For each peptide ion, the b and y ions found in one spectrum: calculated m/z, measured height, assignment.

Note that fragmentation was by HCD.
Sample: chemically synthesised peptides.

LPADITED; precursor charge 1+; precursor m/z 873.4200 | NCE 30
#1 211.144 <12> b2
#2 263.087 <3> y2
#3 282.181 <7> b3
#4 364.135 <7> y3
#5 397.208 <100> b4
#6 510.292 <26> b5
#7 611.340 <8> b6
#8 740.383 <8> b7
#9 760.336 <15> y7

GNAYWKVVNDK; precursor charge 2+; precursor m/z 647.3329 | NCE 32
#1 147.113 <32> y1
#2 172.072 <81> b2
#3 243.109 <100> b3
#4 262.140 <29> y2
#5 376.183 <44> y3
#6 406.172 <17> b4
#7 444.751 <12> y7^2+
#8 475.251 <42> y4
#9 526.282 <22> y8^2+
#10 561.801 <29> y9^2+
#11 574.320 <53> y5
#12 592.251 <16> b5
#13 618.822 <8> y10^2+
#14 702.414 <56> y6
#15 720.346 <2> b6
#16 819.415 <16> b7
#17 888.494 <67> y7
#18 918.483 <7> b8
#19 1032.526 <3> b9
#20 1051.557 <24> y8
#21 1122.594 <9> y9
#22 1147.553 <5> b10

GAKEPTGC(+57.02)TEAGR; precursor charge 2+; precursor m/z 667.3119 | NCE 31
#1 257.161 <13> b3
#2 303.178 <3> y3
#3 386.203 <43> b4
#4 474.714 <8> y9^2+
#5 483.256 <1> b5
#6 533.268 <3> y5
#7 603.283 <11> y11^2+
#8 638.801 <1> y12^2+
#9 750.320 <6> y7
#10 851.368 <5> y8
#11 948.420 <100> y9
#12 1031.446 <1> b10
#13 1077.463 <19> y10

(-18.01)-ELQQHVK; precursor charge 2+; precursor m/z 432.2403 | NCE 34
#1 147.113 <100> y1
#2 225.123 <57> b2
#3 246.181 <80> y2
#4 320.182 <14> y5^2+
#5 353.182 <70> b3
#6 376.724 <8> y6^2+
#7 383.240 <83> y3
#8 481.241 <10> b4
#9 511.299 <41> y4
#10 618.299 <38> b5
#11 639.357 <29> y5
#12 717.368 <6> b6

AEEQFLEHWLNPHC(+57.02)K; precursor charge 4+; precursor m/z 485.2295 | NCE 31
#1 147.113 <6> y1
#2 201.087 <83> b2
#3 222.605 <2> y3^2+
#4 271.131 <40> y4^2+
#5 307.143 <53> y2
#6 328.153 <6> y5^2+
#7 330.130 <2> b3
#8 364.512 <5> y8^3+
#9 384.695 <1> y6^2+
#10 407.526 <1> y9^3+
#11 444.202 <41> y3
#12 445.221 <20> y10^3+
#13 458.188 <2> b4
#14 477.734 <10> y7^2+
#15 494.243 <20> y11^3+
#16 541.255 <100> y4
#17 546.264 <61> y8^2+
#18 605.257 <2> b5
#19 610.785 <39> y9^2+
#20 655.298 <40> y5
#21 667.327 <67> y10^2+
#22 718.341 <1> b6
#23 740.861 <98> y11^2+
#24 768.382 <37> y6
#25 804.891 <7> y12^2+
#26 896.399 <2> b14^2+
#27 954.461 <38> y7
#28 1091.520 <6> y8
#29 1220.563 <2> y9

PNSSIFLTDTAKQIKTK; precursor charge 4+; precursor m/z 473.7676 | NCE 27
#1 147.113 <16> y1
#2 212.103 <8> b2
#3 248.160 <10> y2
#4 299.135 <12> b3
#5 376.255 <2> y3
#6 378.556 <10> y10^3+
#7 386.167 <24> b4
#8 416.250 <10> y11^3+
#9 459.293 <16> y8^2+
#10 465.273 <18> y12^3+
#11 499.251 <35> b5
#12 516.806 <31> y9^2+
#13 567.330 <100> y10^2+
#14 582.653 <4> b16^3+
#15 623.872 <59> y11^2+
#16 646.320 <22> b6
#17 697.406 <27> y12^2+
#18 797.464 <4> y14^2+

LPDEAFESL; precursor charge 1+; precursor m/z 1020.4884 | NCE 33
#1 132.102 <5> y1
#2 211.144 <21> b2
#3 219.134 <12> y2
#4 326.171 <47> b3
#5 455.214 <93> b4
#6 495.245 <5> y4
#7 526.251 <100> b5
#8 673.319 <33> b6
#9 802.362 <30> b7
#10 889.394 <16> b8
#11 907.404 <16> y8

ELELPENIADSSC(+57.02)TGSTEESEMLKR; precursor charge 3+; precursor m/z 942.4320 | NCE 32
#1 175.119 <37> y1
#2 243.134 <89> b2
#3 303.214 <12> y2
#4 372.177 <91> b3
#5 416.298 <12> y3
#6 485.261 <5> b4
#7 511.253 <2> y8^2+
#8 547.338 <14> y4
#9 561.777 <4> y9^2+
#10 633.803 <3> y11^2+
#11 676.381 <7> y5
#12 684.327 <3> y12^2+
#13 763.413 <24> y6
#14 807.859 <5> y14^2+
#15 825.399 <3> b7
#16 851.375 <15> y15^2+
#17 892.456 <21> y7
#18 908.888 <11> y16^2+
#19 938.483 <2> b8
#20 944.407 <28> y17^2+
#21 1000.949 <10> y18^2+
#22 1021.498 <18> y8
#23 1057.970 <15> y19^2+
#24 1122.546 <23> y9
#25 1124.547 <2> b10
#26 1171.018 <100> y21^2+
#27 1209.578 <15> y10
#28 1211.579 <3> b11
#29 1227.560 <10> y22^2+
#30 1266.599 <30> y11
#31 1292.081 <3> y23^2+
#32 1367.647 <22> y12
#33 1527.678 <12> y13
#34 1614.710 <14> y14
#35 1616.711 <2> b15
#36 1701.742 <18> y15
#37 1703.743 <5> b16
#38 1816.769 <15> y16
#39 1887.806 <16> y17

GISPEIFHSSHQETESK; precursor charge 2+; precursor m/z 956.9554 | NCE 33
#1 147.113 <5> y1
#2 171.113 <17> b2
#3 234.145 <33> y2
#4 258.145 <9> b3
#5 355.198 <2> b4
#6 363.187 <7> y3
#7 464.235 <24> y4
#8 484.240 <14> b5
#9 585.263 <7> y10^2+
#10 593.278 <15> y5
#11 597.324 <9> b6
#12 658.797 <9> y11^2+
#13 715.339 <14> y12^2+
#14 721.336 <14> y6
#15 725.341 <5> b13^2+
#16 744.393 <6> b7
#17 775.865 <3> b14^2+
#18 779.860 <4> y13^2+
#19 828.387 <100> y14^2+
#20 840.387 <14> b15^2+
#21 858.395 <12> y7
#22 871.903 <50> y15^2+
#23 881.452 <13> b8
#24 883.903 <5> b16^2+
#25 945.427 <16> y8
#26 968.484 <7> b9
#27 1032.459 <41> y9
#28 1055.516 <4> b10
#29 1169.518 <40> y10
#30 1192.575 <10> b11
#31 1316.587 <44> y11
#32 1320.633 <5> b12
#33 1429.671 <7> y12
#34 1449.676 <8> b13
#35 1558.713 <5> y13
#36 1655.766 <9> y14
#37 1679.766 <3> b15
#38 1742.798 <3> y15

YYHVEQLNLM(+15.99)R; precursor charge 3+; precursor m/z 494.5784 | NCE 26
#1 175.119 <8> y1
#2 218.123 <5> y3^2+
#3 275.144 <5> y4^2+
#4 322.154 <23> y2
#5 331.686 <4> y5^2+
#6 346.656 <7> b5^2+
#7 410.685 <23> b6^2+
#8 435.238 <49> y3
#9 464.193 <22> b3
#10 467.227 <4> b7^2+
#11 524.248 <3> b8^2+
#12 549.281 <100> y4
#13 563.261 <14> b4
#14 578.301 <4> y9^2+
#15 659.832 <5> y10^2+
#16 662.365 <23> y5
#17 692.304 <25> b5
#18 790.424 <2> y6
#19 820.362 <63> b6
#20 919.467 <2> y7
#21 933.446 <10> b7
#22 1047.489 <4> b8

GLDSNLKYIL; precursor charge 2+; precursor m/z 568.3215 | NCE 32
#1 132.102 <41> y1
#2 171.113 <34> b2
#3 245.186 <12> y2
#4 286.140 <15> b3
#5 487.215 <5> b5
#6 536.344 <11> y4
#7 600.299 <21> b6
#8 649.428 <6> y5
#9 728.394 <16> b7
#10 850.503 <7> y7
#11 891.457 <100> b8
#12 965.530 <18> y8
#13 1004.541 <20> b9